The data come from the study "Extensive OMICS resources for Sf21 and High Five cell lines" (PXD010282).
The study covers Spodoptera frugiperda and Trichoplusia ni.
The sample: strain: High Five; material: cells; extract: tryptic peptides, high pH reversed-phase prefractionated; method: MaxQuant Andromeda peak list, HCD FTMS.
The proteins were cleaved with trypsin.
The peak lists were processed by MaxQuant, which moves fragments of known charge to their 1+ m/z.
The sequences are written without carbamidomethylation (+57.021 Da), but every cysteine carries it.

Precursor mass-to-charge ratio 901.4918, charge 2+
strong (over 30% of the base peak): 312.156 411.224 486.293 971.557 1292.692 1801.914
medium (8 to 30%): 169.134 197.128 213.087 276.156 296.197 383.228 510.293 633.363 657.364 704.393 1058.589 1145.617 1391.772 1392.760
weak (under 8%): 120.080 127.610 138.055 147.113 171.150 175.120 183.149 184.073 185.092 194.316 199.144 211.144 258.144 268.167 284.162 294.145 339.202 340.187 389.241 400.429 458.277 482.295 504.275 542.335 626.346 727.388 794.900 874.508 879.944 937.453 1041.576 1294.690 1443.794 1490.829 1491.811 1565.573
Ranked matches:
1) DPVVVFSSPGLAFPLEK (prob. 99%)
Modified residues: none
Calculated mass: 1800.9662 Da
Precursor error: +1.6 ppm
Explained intensity: 78%
Protein match: Carnitine O-acetyltransferase (LOC113501564, A0A7E5WDR2)
Protein's organism: Trichoplusia ni
Neutral mass: 1800.969 Da
Fragment matches:
| m/z | ion |
|---|---|
| 147.113 | y1+ |
| 276.156 | y2+ |
| 389.241 | y3+ |
| 486.293 | y4+ |
| 633.363 | y5+ |
| 704.393 | y6+ |
| 874.508 | y8+ |
| 971.557 | y9+ |
| 1058.589 | y10+ |
| 1145.617 | y11+ |
| 1292.692 | y12+ |
| 1391.772 | y13+ |
| 1490.829 | y14+ |
| 213.087 | b2+ |
| 312.156 | b3+ |
| 411.224 | b4+ |
| 510.293 | b5+ |
| 657.364 | b6+ |
| 258.144 | y2-H2O+ |
| 294.145 | b3-H2O+ |
| 185.092 | a2+ |
| 284.162 | a3+ |
| 383.228 | a4+ |
| 482.295 | a5+ |
| 169.134 | int. PV-CO |
| 171.150 | int. VV-CO |
| 183.149 | int. PL-CO |
| 197.128 | int. PV |
| 199.144 | int. VV |
| 211.144 | int. PL |
| 268.167 | int. PGL |
| 296.197 | int. PVV |
| 339.202 | int. PGLA |
| 340.187 | int. PLE |
| 542.335 | int. PVVVF |
| 120.080 | immonium F |